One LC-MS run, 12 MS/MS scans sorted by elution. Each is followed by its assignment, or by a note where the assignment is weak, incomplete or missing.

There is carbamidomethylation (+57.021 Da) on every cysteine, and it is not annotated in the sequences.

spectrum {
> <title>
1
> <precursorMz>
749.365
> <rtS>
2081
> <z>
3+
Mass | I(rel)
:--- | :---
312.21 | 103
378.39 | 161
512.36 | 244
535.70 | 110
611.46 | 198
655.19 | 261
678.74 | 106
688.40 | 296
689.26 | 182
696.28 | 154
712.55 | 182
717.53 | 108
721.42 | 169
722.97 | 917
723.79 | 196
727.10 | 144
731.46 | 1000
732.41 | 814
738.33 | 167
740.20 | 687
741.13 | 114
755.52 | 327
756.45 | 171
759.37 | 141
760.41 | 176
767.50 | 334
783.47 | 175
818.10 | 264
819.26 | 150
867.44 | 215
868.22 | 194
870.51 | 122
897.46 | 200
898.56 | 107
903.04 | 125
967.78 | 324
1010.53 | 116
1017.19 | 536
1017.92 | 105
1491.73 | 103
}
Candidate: LVVEAVTASGEM(+15.99)DGDPRPTER selected as M+1 (prob. 90%)
Source protein: Valine--tRNA ligase (valS, A0A9X5LTV8) | Residues whose order the peaks leave open: L1-V2, S9-D15, P16-R21
Peak assignments: 312.21 is b3, 378.39 is y6 2+, 512.36 is b5, 611.46 is b6, 688.40 is y12 2+ or b14 2+, 712.55 is b7, 722.97 is y13-H2O 2+, 755.52 is y6, 756.45 is y6 13C, 767.50 is y14 2+, 783.47 is b8, 818.10 is y15 2+, 867.44 is y16 2+, 870.51 is y7 or b9, 903.04 is y17 2+, 967.78 is y18 2+, 1017.19 is y19 2+

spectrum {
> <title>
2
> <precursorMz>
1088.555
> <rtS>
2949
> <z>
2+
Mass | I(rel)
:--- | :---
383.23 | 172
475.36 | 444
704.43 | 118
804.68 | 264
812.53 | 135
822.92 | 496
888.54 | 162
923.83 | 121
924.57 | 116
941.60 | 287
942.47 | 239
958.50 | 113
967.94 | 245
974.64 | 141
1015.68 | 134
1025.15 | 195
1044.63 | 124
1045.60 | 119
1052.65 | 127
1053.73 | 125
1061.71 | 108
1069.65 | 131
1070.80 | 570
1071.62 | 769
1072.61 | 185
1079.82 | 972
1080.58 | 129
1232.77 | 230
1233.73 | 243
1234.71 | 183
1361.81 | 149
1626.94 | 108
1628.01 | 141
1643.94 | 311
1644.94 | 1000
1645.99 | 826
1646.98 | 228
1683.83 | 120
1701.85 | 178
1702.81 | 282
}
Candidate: EISAMPWQ(+0.98)YQHTLDSIKK (prob. 55%); alternatively EISAMPWQYQ(+0.98)HTLDSIKK (prob. 30%)
Source protein: Delta-aminolevulinic acid dehydratase (L860_00420, A0A9X5LVK6)
Peak assignments for the leading candidate: 383.23 is b4-H2O, 475.36 is y4, 804.68 is y7, 822.92 is y13 2+, 888.54 is y14 2+, 941.60 is y8, 1052.65 is y9-NH3, 1069.65 is y9, 1079.82 is prec-H2O 2+, 1232.77 is y10, 1361.81 is y11, 1626.94 is y13-H2O, 1644.94 is y13, 1645.99 is y13 13C, 1683.83 is b14-H2O, 1701.85 is b14

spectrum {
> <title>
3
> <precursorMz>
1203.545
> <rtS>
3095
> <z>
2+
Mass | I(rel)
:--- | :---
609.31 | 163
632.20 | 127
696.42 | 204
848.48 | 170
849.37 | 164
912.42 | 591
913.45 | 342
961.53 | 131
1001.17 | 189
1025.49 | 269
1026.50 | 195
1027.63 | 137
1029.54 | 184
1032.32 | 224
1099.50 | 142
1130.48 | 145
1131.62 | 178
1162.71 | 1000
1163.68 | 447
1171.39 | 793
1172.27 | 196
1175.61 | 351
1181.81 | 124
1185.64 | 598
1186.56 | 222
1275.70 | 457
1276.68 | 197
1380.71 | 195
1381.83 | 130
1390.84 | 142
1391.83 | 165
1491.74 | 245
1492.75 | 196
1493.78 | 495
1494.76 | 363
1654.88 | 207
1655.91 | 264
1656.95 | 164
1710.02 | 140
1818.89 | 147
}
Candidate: INDGTSYYTDIHLSESGMM(+15.99)VR selected as M+1 (prob. 55%); alternatively INDGTSYYTDIHLSESGM(+15.99)MVR selected as M+1 (prob. 45%)
Too few site-determining ions to place the modification firmly.
Peak assignments for the leading candidate: 609.31 is y5, 696.42 is y6, 912.42 is y8, 913.45 is y8 13C, 1025.49 is y9, 1026.50 is y9 13C, 1032.32 is y18 2+, 1130.48 is b10, 1162.71 is y10, 1163.68 is y10 13C, 1275.70 is y11, 1276.68 is y11 13C, 1380.71 is b12, 1381.83 is b12 13C, 1390.84 is y12, 1491.74 is y13, 1492.75 is y13 13C, 1493.78 is b13, 1494.76 is b13 13C, 1654.88 is y14, 1655.91 is y14 13C

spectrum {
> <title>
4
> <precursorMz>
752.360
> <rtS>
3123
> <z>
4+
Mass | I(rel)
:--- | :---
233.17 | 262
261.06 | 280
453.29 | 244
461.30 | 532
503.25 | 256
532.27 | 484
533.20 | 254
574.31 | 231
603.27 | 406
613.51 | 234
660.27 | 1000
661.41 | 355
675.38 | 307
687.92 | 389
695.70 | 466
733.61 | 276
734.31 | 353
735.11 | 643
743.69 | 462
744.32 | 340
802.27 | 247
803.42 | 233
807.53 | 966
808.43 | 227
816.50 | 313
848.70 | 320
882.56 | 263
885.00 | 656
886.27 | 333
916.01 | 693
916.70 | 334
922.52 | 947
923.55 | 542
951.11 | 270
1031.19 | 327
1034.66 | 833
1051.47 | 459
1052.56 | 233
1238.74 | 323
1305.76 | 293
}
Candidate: FLTTAHDRYPNAMIHWEDFGAANATR selected as M+1 (prob. 98%)
Residues whose order the peaks leave open: F1-L2, A5-Y9, P10-M13, N23-R26
Peak assignments: 233.17 is a2, 261.06 is b2, 461.30 is y4, 532.27 is y5, 603.27 is y6, 660.27 is y7, 661.41 is y7 13C, 687.92 is y12 2+, 695.70 is b17 3+, 744.32 is y13 2+, 807.53 is y8, 808.43 is y8 13C, 816.50 is b14 2+, 848.70 is y22 3+, 882.56 is y23 3+, 885.00 is b15 2+, 916.01 is y24 3+, 922.52 is y9, 923.55 is y9 13C, 951.11 is y17 2+, 1051.47 is y10, 1052.56 is y10 13C

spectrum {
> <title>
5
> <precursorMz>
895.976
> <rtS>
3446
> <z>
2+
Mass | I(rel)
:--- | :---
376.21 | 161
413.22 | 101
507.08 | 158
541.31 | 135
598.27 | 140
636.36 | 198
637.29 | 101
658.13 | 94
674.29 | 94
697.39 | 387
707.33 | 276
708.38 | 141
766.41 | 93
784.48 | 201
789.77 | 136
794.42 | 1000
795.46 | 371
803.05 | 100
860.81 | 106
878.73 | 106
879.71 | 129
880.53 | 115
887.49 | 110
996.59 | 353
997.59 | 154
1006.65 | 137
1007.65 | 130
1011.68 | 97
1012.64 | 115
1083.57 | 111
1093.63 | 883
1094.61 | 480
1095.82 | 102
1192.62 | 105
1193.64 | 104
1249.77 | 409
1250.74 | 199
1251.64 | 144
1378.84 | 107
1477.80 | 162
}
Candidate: VIAEQGVSLVSAEMSAAK selected as M+1 (prob. 99%)
Residues whose order the peaks leave open: V1-E4, L9-V10, E13-M14, S15-K18
Peak assignments: 376.21 is y4, 413.22 is b4, 541.31 is b5, 598.27 is b6, 636.36 is y6, 637.29 is y6 13C, 697.39 is b7, 707.33 is y7, 708.38 is y7 13C, 766.41 is b8-H2O, 784.48 is b8, 794.42 is y8, 795.46 is y8 13C, 996.59 is b10, 997.59 is b10 13C, 1006.65 is y10, 1083.57 is b11, 1093.63 is y11, 1094.61 is y11 13C, 1192.62 is y12, 1249.77 is y13, 1250.74 is y13 13C

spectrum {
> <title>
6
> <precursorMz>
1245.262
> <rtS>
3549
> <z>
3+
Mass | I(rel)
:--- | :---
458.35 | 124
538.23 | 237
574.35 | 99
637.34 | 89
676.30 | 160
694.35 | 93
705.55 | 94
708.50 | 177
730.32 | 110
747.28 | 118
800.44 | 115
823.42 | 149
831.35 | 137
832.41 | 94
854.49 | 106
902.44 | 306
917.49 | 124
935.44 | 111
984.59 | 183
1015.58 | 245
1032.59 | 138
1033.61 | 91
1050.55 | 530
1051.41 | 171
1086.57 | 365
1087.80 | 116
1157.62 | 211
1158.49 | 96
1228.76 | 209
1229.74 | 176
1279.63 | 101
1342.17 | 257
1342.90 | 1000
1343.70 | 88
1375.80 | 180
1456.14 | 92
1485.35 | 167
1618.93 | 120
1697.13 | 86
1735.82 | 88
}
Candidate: FTGDTTAAGIDPQPTRQDKDELFAAALAEEDDAPR selected as M+1 (prob. 85%)
Source protein: Small ribosomal subunit protein bS16 (rpsP, U1F7Q9) | Residues whose order the peaks leave open: F1-A7, A8-G9, Q13-L22, E29-D31, D32-R35
Peak assignments: 458.35 is y4, 574.35 is b12 2+, 676.30 is b7-H2O, 694.35 is b7, 831.35 is y7, 832.41 is y7 13C, 902.44 is y8, 917.49 is b10-H2O, 935.44 is b10, 1015.58 is y9, 1032.59 is b11-H2O, 1033.61 is b11-H2O 13C, 1050.55 is b11, 1051.41 is b11 13C, 1086.57 is y10, 1157.62 is y11, 1158.49 is y11 13C, 1228.76 is y12, 1279.63 is b24-H2O 2+, 1342.17 is y24 2+, 1375.80 is y13, 1456.14 is y26 2+

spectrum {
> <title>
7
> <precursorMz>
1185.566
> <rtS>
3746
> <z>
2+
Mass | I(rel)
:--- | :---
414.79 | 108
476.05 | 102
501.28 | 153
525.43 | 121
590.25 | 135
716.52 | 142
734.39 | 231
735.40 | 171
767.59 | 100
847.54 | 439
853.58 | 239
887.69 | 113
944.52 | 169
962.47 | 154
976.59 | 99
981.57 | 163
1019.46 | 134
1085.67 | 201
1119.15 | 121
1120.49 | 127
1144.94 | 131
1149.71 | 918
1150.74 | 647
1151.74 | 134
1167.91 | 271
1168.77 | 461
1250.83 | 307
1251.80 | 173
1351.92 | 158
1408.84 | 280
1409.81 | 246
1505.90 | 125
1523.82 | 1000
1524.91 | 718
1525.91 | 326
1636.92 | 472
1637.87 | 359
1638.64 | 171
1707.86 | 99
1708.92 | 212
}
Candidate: LADEAYALN(+0.98)GTTPAQTYLDVDK (prob. 90%)
Source protein: biotin carboxylase (H641_06855, U1F989) | Residues whose order the peaks leave open: L1-Y6, P13-A14, T16-K22
Peak assignments: 716.52 is b7-H2O, 734.39 is b7, 847.54 is b8, 853.58 is y7, 944.52 is b9-H2O, 962.47 is b9, 981.57 is y8, 1019.46 is b10, 1149.71 is y10, 1150.74 is y10 13C, 1250.83 is y11, 1251.80 is y11 13C, 1351.92 is y12, 1408.84 is y13, 1409.81 is y13 13C, 1505.90 is y14-H2O, 1523.82 is y14, 1524.91 is y14 13C, 1636.92 is y15, 1637.87 is y15 13C, 1707.86 is y16

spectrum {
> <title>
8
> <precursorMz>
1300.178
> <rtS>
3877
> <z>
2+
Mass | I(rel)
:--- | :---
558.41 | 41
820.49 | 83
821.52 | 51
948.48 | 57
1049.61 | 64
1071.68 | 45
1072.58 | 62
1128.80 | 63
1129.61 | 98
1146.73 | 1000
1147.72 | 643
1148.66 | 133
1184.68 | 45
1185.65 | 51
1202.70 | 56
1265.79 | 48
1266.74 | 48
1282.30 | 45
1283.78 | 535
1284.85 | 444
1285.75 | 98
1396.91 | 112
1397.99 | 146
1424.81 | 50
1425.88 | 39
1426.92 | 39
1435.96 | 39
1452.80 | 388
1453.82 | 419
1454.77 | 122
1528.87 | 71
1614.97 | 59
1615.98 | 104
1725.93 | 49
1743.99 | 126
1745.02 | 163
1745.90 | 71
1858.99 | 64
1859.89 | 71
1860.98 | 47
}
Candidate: LITELGLDESMIHPTQGTSLLSSR selected as M+1 (prob. 90%)
Residues whose order the peaks leave open: L1-L7, G17-R24
Peak assignments: 558.41 is y5-NH3, 820.49 is y8, 821.52 is y8 13C, 948.48 is y9, 1049.61 is y10, 1071.68 is b10, 1128.80 is y11-H2O, 1129.61 is y11-NH3, 1146.73 is y11, 1147.72 is y11 13C, 1184.68 is b11-H2O, 1185.65 is b11-NH3, 1202.70 is b11, 1265.79 is y12-H2O, 1266.74 is y12-NH3, 1283.78 is y12, 1284.85 is y12 13C, 1396.91 is y13, 1424.81 is a13, 1452.80 is b13, 1453.82 is b13 13C, 1614.97 is y15, 1725.93 is y16-H2O, 1743.99 is y16, 1745.02 is y16 13C, 1858.99 is y17, 1859.89 is y17 13C

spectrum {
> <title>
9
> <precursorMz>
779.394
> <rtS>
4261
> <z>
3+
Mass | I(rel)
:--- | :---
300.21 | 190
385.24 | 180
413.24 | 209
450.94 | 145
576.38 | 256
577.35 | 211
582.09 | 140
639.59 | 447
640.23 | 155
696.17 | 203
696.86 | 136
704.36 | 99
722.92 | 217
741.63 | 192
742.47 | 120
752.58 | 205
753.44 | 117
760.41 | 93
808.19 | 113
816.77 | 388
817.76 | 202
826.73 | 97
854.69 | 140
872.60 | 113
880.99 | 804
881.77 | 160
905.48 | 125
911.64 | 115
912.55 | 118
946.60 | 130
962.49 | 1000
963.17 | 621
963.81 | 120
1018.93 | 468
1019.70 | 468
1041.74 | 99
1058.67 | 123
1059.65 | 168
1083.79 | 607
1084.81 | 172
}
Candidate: GIELYQQ(+0.98)LLDFDERDDLPR (prob. 80%); alternatively GIELYQ(+0.98)QLLDFDERDDLPR (prob. 10%)
Source protein: Nucleotide sugar dehydrogenase (H641_03702, U1GK67)
Peak assignments for the leading candidate: 300.21 is b3, 385.24 is y3, 413.24 is b4, 450.94 is y7 2+, 576.38 is b5, 582.09 is y9 2+, 639.59 is y10 2+, 696.17 is y11 2+, 704.36 is b6, 722.92 is y17 3+, 752.58 is y12 2+, 816.77 is y13 2+, 880.99 is y14 2+, 946.60 is b8, 962.49 is y15 2+, 1018.93 is y16 2+, 1059.65 is b9, 1083.79 is y17 2+

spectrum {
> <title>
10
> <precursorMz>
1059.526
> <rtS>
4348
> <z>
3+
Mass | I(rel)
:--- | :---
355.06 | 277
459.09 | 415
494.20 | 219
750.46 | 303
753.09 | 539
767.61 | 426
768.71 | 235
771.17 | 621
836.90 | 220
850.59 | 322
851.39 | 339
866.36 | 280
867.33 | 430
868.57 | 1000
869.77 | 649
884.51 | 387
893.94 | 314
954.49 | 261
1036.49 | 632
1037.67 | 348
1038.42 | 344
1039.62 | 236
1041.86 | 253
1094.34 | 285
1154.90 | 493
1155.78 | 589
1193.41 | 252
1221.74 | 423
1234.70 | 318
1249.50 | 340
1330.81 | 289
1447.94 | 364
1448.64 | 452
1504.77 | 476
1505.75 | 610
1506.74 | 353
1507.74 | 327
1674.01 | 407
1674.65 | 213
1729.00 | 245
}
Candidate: TAHIPEVGVTETLPEGVDTYADFIGSTIDK selected as M+1 (prob. 40%)
Peak assignments: 494.20 is b10-H2O 2+, 866.36 is y16 2+ or b17 2+, 1330.81 is y12 or b13-H2O

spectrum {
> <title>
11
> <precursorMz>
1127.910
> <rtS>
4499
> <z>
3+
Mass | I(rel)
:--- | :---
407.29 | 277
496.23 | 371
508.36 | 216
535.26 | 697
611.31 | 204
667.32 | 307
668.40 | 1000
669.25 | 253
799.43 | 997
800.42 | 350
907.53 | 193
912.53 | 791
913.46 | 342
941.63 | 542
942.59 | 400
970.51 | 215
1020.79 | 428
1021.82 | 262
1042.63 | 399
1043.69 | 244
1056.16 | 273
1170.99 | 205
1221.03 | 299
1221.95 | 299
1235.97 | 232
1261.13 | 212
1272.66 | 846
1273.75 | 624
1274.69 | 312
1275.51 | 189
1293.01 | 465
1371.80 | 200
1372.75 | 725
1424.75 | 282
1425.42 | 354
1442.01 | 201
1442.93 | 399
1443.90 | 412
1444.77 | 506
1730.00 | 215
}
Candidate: KDAGYPPLVTPSSQIVGTQAVFNVLMGN(+0.98)GEYK (prob. 85%)
Source protein: Oxaloacetate decarboxylase (H641_04583, U1FCV3) | Residues whose order the peaks leave open: K1-Y5, P6-V9, P11-Q14, I15-Q19, F22-V24, G29-K32
Peak assignments: 496.23 is y4, 535.26 is b5, 611.31 is y5, 668.40 is y6, 669.25 is y6 13C, 799.43 is y7, 800.42 is y7 13C, 912.53 is y8, 913.46 is y8 13C, 941.63 is b9, 942.59 is b9 13C, 970.51 is b19 2+, 1042.63 is b10, 1043.69 is b10 13C, 1170.99 is y22 2+, 1221.03 is y23 2+, 1235.97 is b24 2+, 1272.66 is y11, 1273.75 is y11 13C, 1371.80 is y12, 1424.75 is b14-NH3 or y13-H2O, 1442.01 is b14, 1442.93 is y13, 1443.90 is b28 2+

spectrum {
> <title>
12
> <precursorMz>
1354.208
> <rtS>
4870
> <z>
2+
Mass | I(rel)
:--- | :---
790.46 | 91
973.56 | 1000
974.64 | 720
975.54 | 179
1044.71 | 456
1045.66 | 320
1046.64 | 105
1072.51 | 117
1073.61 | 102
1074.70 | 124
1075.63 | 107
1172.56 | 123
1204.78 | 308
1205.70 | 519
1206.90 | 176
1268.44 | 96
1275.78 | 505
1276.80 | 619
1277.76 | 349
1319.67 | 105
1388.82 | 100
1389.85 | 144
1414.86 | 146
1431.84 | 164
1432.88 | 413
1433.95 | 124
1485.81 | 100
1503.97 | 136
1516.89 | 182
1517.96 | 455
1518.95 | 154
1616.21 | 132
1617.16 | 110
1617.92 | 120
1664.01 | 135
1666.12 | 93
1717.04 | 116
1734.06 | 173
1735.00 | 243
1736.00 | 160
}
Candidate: SLDFEVVSTLVQ(+0.98)IACAPSDLATTIR (prob. 80%); alternatively SLDFEVVSTLVQIACAPSDLATTIR selected as M+1 (prob. 10%)
A deamidated peptide is hard to tell from a heavier isotope of the unmodified one.
Peak assignments for the leading candidate: 790.46 is b7, 973.56 is y9, 974.64 is y9 13C, 1044.71 is y10, 1045.66 is y10 13C, 1074.70 is b10-NH3, 1075.63 is b10-NH3 13C, 1204.78 is y11, 1275.78 is y12, 1319.67 is b12, 1388.82 is y13, 1414.86 is b13-H2O, 1432.88 is b13, 1433.95 is b13 13C, 1503.97 is b14, 1517.96 is y14, 1518.95 is y14 13C, 1664.01 is b15, 1717.04 is b16-H2O, 1735.00 is b16, 1736.00 is b16 13C

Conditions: In terms of species, the sample is from Cutibacterium granulosum DSM 20700. Digestion was done with trypsin. Measured on Orbitrap Fusion Lumos (CID). Fragment m/z values are accurate only to about 0.5.